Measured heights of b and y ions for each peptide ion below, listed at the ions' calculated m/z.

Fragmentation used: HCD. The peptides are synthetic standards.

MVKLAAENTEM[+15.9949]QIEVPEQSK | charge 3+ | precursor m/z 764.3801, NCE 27
(147.113,641) = y1
(234.145,453) = y2
(472.295,674) = b4
(543.332,676) = b5
(588.299,10000) = y5
(602.798,980) = y10++
(614.369,716) = b6
(617.794,573) = b11++
(681.823,1798) = b12++
(687.367,2717) = y6
(738.365,990) = b13++
(774.864,451) = y13++
(802.887,1039) = b14++
(816.410,6245) = y7
(857.455,832) = b8
(929.494,2412) = y8
(958.503,652) = b9
(1057.552,1123) = y9
(1087.545,1154) = b10
(1204.588,1059) = y10
(1234.581,696) = b11
(1362.639,641) = b12

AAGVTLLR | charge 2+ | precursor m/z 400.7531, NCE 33
(175.119,958) = y1
(200.103,2284) = b3
(400.219,658) = b5
(401.287,447) = y3
(601.403,10000) = y5
(729.462,1017) = y7

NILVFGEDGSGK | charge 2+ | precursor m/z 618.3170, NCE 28
(147.113,228) = y1
(204.134,92) = y2
(228.134,6797) = b2
(291.166,215) = y3
(341.218,6382) = b3
(348.188,1201) = y4
(398.677,83) = y8++
(440.287,1533) = b4
(463.215,651) = y5
(504.753,99) = y10++
(587.355,176) = b5
(592.257,371) = y6
(649.279,3577) = y7
(796.347,10000) = y8
(895.416,7202) = y9
(1008.500,9336) = y10

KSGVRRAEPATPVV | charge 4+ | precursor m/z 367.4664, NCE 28
(118.086,3330) = y1
(217.155,86) = y2
(295.507,71) = b8+++
(327.858,81) = b9+++
(351.537,1107) = b10+++
(385.219,7280) = b11+++
(417.570,1179) = b12+++
(417.910,566) = y12+++
(442.757,395) = b8++
(450.593,49) = b13+++
(470.267,40) = y9++
(491.283,163) = b9++
(526.802,3843) = b10++
(577.325,10000) = b11++

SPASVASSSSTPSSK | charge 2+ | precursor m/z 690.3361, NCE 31
(147.113,992) = y1
(185.092,2043) = b2
(234.145,704) = y2
(256.129,2590) = b3
(343.161,3159) = b4
(418.230,5815) = y4
(442.230,1145) = b5
(513.267,1014) = b6
(606.309,986) = y6
(693.341,1287) = y7
(780.373,1942) = y8
(867.405,6694) = y9
(938.443,10000) = y10
(1037.511,2656) = y11
(1124.543,2971) = y12
(1195.580,2283) = y13

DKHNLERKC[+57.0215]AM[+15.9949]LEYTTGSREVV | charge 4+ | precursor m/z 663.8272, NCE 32
(118.086,3335) = y1
(217.155,485) = y2
(244.129,2133) = b2
(374.203,848) = y7++
(381.188,750) = b3
(495.231,1545) = b4
(504.919,932) = b12+++
(547.933,1462) = b13+++
(587.283,724) = y15+++
(589.330,1599) = y5
(602.287,1493) = b14+++
(626.814,1000) = b10++
(646.352,10000) = y6
(700.332,2395) = b11++
(700.840,2603) = y12++
(737.358,639) = b6
(747.400,9175) = y7
(756.874,869) = b12++
(803.727,1235) = y20+++
(812.718,1055) = b20+++
(821.395,4004) = b13++
(846.425,992) = y21+++
(848.447,6216) = y8
(902.927,1351) = b14++
(1011.511,2688) = y9

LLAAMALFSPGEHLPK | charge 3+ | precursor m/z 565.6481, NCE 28
(147.113,3984) = y1
(227.175,10000) = b2
(244.166,4697) = y2
(298.213,2573) = b3
(389.216,2279) = y7++
(506.267,1367) = y9++
(598.327,3464) = y11++
(680.373,2168) = y6
(699.366,2534) = y13++
(726.389,4368) = b14++
(734.884,9248) = y14++
(777.425,5381) = y7
(791.427,6255) = y15++
(864.457,3569) = y8
(1011.526,3335) = y9

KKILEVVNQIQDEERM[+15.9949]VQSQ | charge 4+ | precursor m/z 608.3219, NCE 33
(129.102,2954) = b2++
(147.076,10000) = y1
(234.108,7983) = y2
(242.186,244) = b4++
(257.197,598) = b2
(306.708,86) = b5++
(351.554,67) = b9+++
(356.242,709) = b6++
(362.167,389) = y3
(370.281,656) = b3
(405.776,562) = b7++
(462.797,1038) = b8++
(483.365,586) = b4
(526.827,3000) = b9++
(583.369,899) = b10++
(608.339,1199) = b15+++
(612.408,1059) = b5
(647.398,262) = b11++
(657.351,371) = b16+++
(690.373,102) = b17+++
(704.912,211) = b12++
(711.476,2075) = b6
(764.372,136) = y6
(769.433,105) = b13++
(810.545,1036) = b7
(893.415,128) = y7
(912.005,99) = b15++
(924.588,422) = b8
(985.522,437) = b16++
(1035.057,355) = b17++
(1052.646,657) = b9
(1137.484,134) = y9
(1165.730,205) = b10
(1265.543,69) = y10